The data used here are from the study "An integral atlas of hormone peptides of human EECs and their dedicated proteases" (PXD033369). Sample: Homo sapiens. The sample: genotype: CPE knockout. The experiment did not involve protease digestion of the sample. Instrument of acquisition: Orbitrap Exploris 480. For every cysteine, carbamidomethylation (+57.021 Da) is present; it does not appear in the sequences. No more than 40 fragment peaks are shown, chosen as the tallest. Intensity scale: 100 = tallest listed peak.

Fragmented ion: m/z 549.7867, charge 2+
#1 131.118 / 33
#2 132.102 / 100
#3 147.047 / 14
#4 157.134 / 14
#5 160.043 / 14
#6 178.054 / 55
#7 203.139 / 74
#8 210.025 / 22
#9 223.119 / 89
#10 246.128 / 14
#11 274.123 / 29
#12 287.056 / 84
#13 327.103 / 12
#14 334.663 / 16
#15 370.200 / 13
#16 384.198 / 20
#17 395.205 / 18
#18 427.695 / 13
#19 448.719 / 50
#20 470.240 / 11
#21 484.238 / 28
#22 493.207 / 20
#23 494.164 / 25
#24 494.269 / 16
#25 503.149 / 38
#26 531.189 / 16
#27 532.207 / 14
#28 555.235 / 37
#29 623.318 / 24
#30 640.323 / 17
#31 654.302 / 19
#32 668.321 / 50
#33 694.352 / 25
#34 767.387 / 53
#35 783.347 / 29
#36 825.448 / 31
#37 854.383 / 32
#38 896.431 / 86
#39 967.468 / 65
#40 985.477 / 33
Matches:
1. LCGSHLVEAL 0.99
Mods: only the fixed ones; Explained intensity: 53%; Neutral mass: 1097.559 Da; Order not shown by the fragments: G3-H5
Annotated peaks: {"y1": 132.102, "y2": 203.139, "y8": 825.448, "y9": 985.477, "b2": 274.123, "b5": 555.235, "b6": 668.321, "b6++": 334.663, "b7": 767.387, "b7++": 384.198, "b8": 896.431, "b8++": 448.719, "b9": 967.468, "b9++": 484.238, "a2": 246.128, "a6": 640.323, "GSHL internal": 395.205}